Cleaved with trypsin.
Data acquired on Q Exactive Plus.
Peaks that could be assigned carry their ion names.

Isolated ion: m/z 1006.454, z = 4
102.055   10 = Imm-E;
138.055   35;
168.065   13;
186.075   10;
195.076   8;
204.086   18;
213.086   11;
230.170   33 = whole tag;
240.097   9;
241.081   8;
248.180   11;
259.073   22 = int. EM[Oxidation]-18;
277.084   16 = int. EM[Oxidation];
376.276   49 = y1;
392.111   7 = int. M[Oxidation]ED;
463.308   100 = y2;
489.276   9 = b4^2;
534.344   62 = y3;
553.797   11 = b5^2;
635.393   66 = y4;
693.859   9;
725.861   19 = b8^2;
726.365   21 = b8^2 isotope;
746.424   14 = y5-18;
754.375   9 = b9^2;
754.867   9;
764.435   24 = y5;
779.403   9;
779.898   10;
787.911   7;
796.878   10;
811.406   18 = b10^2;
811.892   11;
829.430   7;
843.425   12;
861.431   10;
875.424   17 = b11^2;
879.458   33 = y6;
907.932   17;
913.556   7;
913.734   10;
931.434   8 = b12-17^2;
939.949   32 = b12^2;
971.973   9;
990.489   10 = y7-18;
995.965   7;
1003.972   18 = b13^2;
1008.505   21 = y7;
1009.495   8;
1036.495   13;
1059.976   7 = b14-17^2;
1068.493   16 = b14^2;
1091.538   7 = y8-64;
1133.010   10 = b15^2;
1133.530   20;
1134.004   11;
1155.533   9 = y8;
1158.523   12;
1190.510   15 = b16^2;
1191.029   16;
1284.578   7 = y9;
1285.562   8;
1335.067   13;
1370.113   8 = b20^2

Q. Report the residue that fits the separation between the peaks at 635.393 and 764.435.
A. Gap of 129.042 observed, consistent with residue mass 129.043 for glutamate (E).

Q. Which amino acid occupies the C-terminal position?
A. K, that is, lysine.

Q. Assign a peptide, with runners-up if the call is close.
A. [TMT6plex]-M[Oxidation]QK[TMT6plex]DESEQGNQEQEEDSSNAEM[Oxidation]EDETASK[TMT6plex]
Probability correct: 99%

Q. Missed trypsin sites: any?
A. 1: after K3.

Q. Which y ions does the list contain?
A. y1, y2, y3, y4, y5, y6, y7, y8 and y9.